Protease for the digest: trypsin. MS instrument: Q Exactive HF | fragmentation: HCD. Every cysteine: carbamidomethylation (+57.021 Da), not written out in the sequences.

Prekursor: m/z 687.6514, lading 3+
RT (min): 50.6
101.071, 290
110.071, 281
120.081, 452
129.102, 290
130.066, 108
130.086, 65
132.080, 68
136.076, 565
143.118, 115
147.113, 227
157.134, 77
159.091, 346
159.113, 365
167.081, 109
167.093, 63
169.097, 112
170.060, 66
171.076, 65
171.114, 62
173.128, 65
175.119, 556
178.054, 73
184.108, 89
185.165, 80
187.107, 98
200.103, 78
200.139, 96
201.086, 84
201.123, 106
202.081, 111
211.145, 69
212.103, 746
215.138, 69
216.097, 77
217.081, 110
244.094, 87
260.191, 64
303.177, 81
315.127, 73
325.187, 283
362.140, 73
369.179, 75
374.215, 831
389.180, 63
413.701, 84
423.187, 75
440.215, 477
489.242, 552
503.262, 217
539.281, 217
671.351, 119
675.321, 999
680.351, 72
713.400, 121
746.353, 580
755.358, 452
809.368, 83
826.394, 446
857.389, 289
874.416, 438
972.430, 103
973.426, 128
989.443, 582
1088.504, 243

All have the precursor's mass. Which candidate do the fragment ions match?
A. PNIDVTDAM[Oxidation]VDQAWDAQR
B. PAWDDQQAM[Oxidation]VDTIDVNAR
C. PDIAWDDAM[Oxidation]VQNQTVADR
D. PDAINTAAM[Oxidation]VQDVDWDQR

The answer is PNIDVTDAM[Oxidation]VDQAWDAQR, option A. In terms of matched b and y ions, the counts are 16 for A, 2 for B, 1 for C and 2 for D.

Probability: 99%
Peak annotations: 101.071 [Q immonium], 159.091 [W immonium], 173.128 [int(VT-CO)], 175.119 [y1], 184.108 [a2], 200.103 [int(QA)], 201.123 [int(VT)], 212.103 [b2], 216.097 [int(DQ-CO)], 217.081 [int(TD)], 244.094 [int(DQ)], 303.177 [y2], 315.127 [int(DQA)], 325.187 [b3], 362.140 [int(M[Oxidation]VD)], 374.215 [y3], 423.187 [b4-NH3], 440.215 [b4], 489.242 [y4], 539.281 [b5], 675.321 [y5], 746.353 [y6], 755.358 [b7], 809.368 [b8-NH3], 826.394 [b8], 857.389 [y7-NH3], 874.416 [y7], 973.426 [b9], 989.443 [y8], 1088.504 [y9]